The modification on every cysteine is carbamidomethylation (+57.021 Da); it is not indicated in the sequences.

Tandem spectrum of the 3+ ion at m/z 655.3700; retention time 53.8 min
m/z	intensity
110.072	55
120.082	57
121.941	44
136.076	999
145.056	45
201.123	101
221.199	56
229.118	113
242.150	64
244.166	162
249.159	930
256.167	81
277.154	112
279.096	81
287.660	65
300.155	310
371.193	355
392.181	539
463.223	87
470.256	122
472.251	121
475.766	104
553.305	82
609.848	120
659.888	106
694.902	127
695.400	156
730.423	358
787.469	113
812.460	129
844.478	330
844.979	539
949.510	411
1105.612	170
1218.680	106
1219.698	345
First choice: LYDLAAVLGVHNLLNNPK
Probability correct: 99%
Also possible: none close
Modified residues: none
Formula: C90H146N24O25
Calculated monoisotopic mass: 1963.0891 Da
Bonds covered: 10 of 17
Observed mass: 1963.088 Da
Order not fixed by the main ion series: L1-Y2, A6-V7, G9-V10, N12-L14, P17-K18
Interpreted peaks:
136.076  imm Y
249.159  a2
392.181  b3
844.979  y16(2+) iso1
949.510  y8
730.423  y14(2+)
371.193  int. DLAA
844.478  y16(2+)
300.155  int. DLA
1105.612  y10
244.166  y2
695.400  y13(2+) iso1
812.460  y7
694.902  y13(2+)
472.251  y4
609.848  y11(2+)
229.118  int. DL
277.154  b2
1218.680  y11
201.123  int. DL-CO
553.305  y10(2+)
279.096  int. YD
256.167  int. LAA
242.150  int. AAV
110.072  imm H

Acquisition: Origin (species): Homo sapiens. The data were collected using HCD fragmentation.